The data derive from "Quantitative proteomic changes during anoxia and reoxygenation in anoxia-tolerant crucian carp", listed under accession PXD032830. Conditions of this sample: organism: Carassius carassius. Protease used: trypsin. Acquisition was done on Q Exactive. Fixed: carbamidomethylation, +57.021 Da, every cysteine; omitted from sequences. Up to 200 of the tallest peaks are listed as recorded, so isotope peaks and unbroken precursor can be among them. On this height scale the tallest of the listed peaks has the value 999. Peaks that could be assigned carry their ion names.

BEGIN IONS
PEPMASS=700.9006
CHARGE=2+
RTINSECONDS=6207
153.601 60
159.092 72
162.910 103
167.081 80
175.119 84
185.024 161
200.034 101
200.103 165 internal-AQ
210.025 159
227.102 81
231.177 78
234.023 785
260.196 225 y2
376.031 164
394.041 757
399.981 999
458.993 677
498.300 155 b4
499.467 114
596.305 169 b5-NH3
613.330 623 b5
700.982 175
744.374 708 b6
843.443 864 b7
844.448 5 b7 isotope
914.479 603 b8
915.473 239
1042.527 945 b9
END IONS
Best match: RLIDDMVAQVLK (confidence 0.99)
Modified residues: none; Molecular formula: C61H109N17O18S; Backbone bonds with an ion: 7 of 11; Termini: one end was not made by the enzyme; Stretches of unproven order: R1-D4, L11-K12